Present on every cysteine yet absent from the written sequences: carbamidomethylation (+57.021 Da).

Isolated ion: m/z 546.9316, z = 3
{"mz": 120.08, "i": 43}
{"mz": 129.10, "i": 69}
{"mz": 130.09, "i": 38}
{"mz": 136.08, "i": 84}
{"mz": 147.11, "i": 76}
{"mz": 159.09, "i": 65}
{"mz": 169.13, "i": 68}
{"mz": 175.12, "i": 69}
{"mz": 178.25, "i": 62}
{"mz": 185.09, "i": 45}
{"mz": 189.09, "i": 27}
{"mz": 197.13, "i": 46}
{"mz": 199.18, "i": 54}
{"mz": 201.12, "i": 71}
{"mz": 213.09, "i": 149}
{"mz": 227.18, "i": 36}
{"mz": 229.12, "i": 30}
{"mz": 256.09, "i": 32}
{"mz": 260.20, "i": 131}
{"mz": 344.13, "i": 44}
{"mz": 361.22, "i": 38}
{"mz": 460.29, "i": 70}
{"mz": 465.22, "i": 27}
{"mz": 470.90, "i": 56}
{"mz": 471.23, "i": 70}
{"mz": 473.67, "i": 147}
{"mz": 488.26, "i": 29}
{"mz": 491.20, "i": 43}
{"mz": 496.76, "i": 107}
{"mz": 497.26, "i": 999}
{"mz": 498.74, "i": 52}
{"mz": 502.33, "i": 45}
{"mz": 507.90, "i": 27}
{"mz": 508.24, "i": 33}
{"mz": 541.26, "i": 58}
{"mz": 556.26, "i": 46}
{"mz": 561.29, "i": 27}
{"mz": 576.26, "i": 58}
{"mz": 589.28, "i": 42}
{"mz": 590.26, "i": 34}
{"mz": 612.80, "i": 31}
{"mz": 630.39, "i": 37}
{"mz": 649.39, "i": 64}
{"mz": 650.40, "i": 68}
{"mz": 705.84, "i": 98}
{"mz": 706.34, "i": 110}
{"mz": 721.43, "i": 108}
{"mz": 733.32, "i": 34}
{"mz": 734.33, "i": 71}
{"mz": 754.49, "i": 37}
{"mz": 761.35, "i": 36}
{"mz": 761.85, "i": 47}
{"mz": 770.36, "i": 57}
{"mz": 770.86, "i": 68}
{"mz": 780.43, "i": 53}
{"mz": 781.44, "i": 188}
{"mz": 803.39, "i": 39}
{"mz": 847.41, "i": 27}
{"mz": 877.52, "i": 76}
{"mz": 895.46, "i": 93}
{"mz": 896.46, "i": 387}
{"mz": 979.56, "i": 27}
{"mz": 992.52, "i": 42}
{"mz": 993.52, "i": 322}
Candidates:
1. VEWLDAEQGIVVSR with a calcium ion in place of two protons (+37.947 Da) (unlocalised), 0.40
2. something unlisted, 0.60
Precursor neutral mass: 1637.773 Da
Assigned peaks: [(159.09, "imm W"), (175.12, "y1"), (201.12, "a2"), (229.12, "b2"), (361.22, "y3"), (460.29, "y4"), (470.90, "y12^3"), (471.23, "y12^3 isotope"), (498.74, "y9^2"), (541.26, "precursor-NH3^3"), (556.26, "y10^2"), (612.80, "y11^2"), (630.39, "y6"), (705.84, "y12^2"), (706.34, "y12^2 isotope"), (761.35, "y13-H2O^2"), (761.85, "y13-NH3^2"), (770.36, "y13^2"), (770.86, "y13^2 isotope")]

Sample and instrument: Source organism: Moorella thermoacetica ATCC 39073. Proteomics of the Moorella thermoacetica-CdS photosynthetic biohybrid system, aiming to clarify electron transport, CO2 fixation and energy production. The sample: strain: ATCC 39073. Proteolysis: trypsin. Instrument: Orbitrap Fusion Lumos (fragmentation by HCD).